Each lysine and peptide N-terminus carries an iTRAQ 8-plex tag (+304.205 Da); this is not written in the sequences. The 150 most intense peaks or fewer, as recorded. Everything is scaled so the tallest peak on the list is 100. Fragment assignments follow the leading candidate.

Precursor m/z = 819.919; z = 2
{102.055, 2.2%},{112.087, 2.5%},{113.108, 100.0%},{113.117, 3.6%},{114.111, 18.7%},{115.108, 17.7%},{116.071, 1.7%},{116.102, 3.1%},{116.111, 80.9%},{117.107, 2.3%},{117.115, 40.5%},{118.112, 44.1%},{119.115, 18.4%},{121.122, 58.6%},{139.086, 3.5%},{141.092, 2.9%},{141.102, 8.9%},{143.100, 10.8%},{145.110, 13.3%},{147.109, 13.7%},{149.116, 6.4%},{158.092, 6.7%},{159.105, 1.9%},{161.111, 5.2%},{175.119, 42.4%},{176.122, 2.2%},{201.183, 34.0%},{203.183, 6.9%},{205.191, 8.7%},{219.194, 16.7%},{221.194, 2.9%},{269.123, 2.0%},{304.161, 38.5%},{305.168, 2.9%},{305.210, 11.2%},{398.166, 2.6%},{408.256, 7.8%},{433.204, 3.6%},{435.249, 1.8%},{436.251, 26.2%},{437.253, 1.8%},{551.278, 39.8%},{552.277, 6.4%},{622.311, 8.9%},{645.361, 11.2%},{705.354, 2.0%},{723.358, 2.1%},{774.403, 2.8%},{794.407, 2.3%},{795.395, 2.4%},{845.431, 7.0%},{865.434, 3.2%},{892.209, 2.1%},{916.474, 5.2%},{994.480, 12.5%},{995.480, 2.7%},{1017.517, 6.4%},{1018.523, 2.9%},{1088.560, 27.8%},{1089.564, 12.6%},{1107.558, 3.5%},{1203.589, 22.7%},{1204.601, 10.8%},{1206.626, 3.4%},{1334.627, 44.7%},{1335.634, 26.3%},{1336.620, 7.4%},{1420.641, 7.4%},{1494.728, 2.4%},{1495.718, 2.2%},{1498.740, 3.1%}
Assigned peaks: [(175.119, "y1 +R"), (304.161, "y2 +E"), (433.204, "y3 +E"), (645.361, "y5 +LV"), (774.403, "y6 +E"), (845.431, "y7 +A"), (916.474, "y8 +A"), (1017.517, "y9 +T"), (1088.560, "y10 +A"), (1203.589, "y11 +D"), (436.251, "b1 +M"), (551.278, "b2 +D"), (622.311, "b3 +A"), (723.358, "b4 +T"), (794.407, "b5 +A"), (865.434, "b6 +A"), (994.480, "b7 +E"), (1107.558, "b8 +L"), (1206.626, "b9 +V"), (158.092, "y1-NH3"), (705.354, "b4-H2O"), (408.256, "a1"), (102.055, "immonium E"), (112.087, "immonium R-NH3"), (305.210, "cleaved tag"), (113.108, "reporter"), (113.117, "reporter"), (114.111, "reporter"), (115.108, "reporter"), (116.102, "reporter"), (116.111, "reporter"), (117.107, "reporter"), (117.115, "reporter"), (118.112, "reporter"), (119.115, "reporter"), (121.122, "reporter"), (176.122, "y1 iso1"), (305.168, "y2 iso1"), (437.253, "b1 iso1"), (552.277, "b2 iso1"), (995.480, "b7 iso1"), (1018.523, "y9 iso1"), (1089.564, "y10 iso1"), (1204.601, "y11 iso1")]
Peptide matches:
1. MDATAAELVEER (prob. 99%)
Modified residues: only the fixed ones | Elemental formula: C61[13C]7H115N18[15N]O25S | Monoisotopic mass: 1637.8237 Da | Intensity explained: 75% | Bonds covered: 11 of 11 | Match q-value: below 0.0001 | Precursor neutral mass: 1637.823 Da

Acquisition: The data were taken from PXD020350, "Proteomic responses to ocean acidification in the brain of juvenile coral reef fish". Organism(s): Acanthochromis polyacanthus. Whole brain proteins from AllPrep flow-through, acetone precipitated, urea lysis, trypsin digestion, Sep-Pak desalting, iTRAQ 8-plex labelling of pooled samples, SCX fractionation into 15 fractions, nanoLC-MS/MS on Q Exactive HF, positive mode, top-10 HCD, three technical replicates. Sample details: material: whole brain; time: juvenile, 5 weeks old; extract: protein, tryptic peptides, SCX fractionated; mixed channels: control and elevated CO2 (short-term, long-term, inter-generational) for sensitive and tolerant parental phenotypes. Protein digestion was performed with trypsin. Data were collected on Q Exactive HF.